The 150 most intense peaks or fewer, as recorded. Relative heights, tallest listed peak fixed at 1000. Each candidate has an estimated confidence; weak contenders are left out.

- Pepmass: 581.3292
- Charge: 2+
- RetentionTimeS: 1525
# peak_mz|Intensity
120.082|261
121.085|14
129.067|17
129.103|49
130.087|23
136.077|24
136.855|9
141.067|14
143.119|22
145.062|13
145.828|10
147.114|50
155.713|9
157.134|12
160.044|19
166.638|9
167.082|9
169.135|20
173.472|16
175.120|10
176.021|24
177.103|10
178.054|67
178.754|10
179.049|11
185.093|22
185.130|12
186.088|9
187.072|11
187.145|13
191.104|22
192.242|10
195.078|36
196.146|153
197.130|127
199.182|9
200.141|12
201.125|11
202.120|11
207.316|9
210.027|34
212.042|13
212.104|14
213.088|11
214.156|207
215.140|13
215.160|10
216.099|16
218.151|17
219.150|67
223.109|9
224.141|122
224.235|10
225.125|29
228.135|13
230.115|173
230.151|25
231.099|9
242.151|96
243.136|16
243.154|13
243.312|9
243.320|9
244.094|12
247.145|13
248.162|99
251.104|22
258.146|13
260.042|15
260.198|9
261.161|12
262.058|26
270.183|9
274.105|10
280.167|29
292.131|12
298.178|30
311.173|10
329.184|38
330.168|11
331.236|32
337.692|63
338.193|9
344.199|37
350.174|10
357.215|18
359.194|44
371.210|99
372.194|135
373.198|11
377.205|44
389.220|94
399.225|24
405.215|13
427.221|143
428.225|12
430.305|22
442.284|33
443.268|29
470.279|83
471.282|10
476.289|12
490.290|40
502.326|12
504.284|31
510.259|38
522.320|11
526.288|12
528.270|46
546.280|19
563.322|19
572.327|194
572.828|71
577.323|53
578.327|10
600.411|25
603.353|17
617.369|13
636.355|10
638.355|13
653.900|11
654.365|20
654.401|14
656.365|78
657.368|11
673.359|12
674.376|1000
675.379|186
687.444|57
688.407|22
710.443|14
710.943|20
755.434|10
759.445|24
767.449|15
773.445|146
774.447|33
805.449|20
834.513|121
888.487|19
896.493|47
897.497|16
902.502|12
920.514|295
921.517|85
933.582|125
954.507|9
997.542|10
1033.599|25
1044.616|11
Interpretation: QLFVPSLETK, probability 0.99
Molecular formula: C54H88N12O16 | Calculated mass: 1160.6441 Da | Error: -0.2 ppm | Backbone bonds with an ion: 9 of 9 | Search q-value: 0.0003 | Protein match: Alpha-D-GlcNAc alpha-1,2-L-rhamnosyltransferase (KsCSTR_34990, A0A6G7GTG7) | Location: 58-67 | Taxon: Kuenenia stuttgartiensis
Peak labels:
120.082  F immonium
121.085  F immonium isotope
129.103  y_1-H2O
130.087  y_1-NH3
147.114  y_1
167.082  internal-PS-H2O
169.135  internal-VP-CO
185.093  internal-PS
197.130  internal-VP
201.125  internal-SL
213.088  internal-ET-H2O
214.156  a_2
215.140  internal-LE-CO
215.160  a_2 isotope
219.150  internal-FV-CO
224.141  b_2-H2O
225.125  b_2-NH3
230.151  y_2-H2O
231.099  internal-ET
242.151  b_2
243.136  internal-LE
243.154  b_2 isotope
247.145  internal-FV
248.162  y_2
261.161  internal-LF
280.167  internal-PSL-H2O
298.178  internal-PSL
330.168  internal-SLE
337.692  y_6²⁺
338.193  y_6²⁺ isotope
344.199  internal-FVP
359.194  y_3-H2O
371.210  b_3-H2O
372.194  b_3-NH3
373.198  b_3-NH3 isotope
377.205  y_3
389.220  b_3
427.221  internal-PSLE
428.225  internal-PSLE isotope
470.279  b_4-H2O
471.282  b_4-H2O isotope
490.290  y_4
528.270  internal-PSLET
572.327  p-H2O²⁺
572.828  p-H2O²⁺ isotope
577.323  y_5
578.327  y_5 isotope
654.365  b_6-H2O
656.365  y_6-H2O
657.368  y_6-H2O isotope
674.376  y_6
675.379  y_6 isotope
755.434  y_7-H2O
767.449  b_7-H2O
773.445  y_7
774.447  y_7 isotope
896.493  b_8-H2O
897.497  b_8-H2O isotope
902.502  y_8-H2O
920.514  y_8
921.517  y_8 isotope
997.542  b_9-H2O
1033.599  y_9

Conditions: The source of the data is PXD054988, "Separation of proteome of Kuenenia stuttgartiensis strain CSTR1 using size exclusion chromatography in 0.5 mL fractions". The biological source of the sample is Candidatus Kuenenia stuttgartensis. The proteins were cleaved with trypsin. Fragmentation was carried out by HCD, with Orbitrap Fusion as the instrument.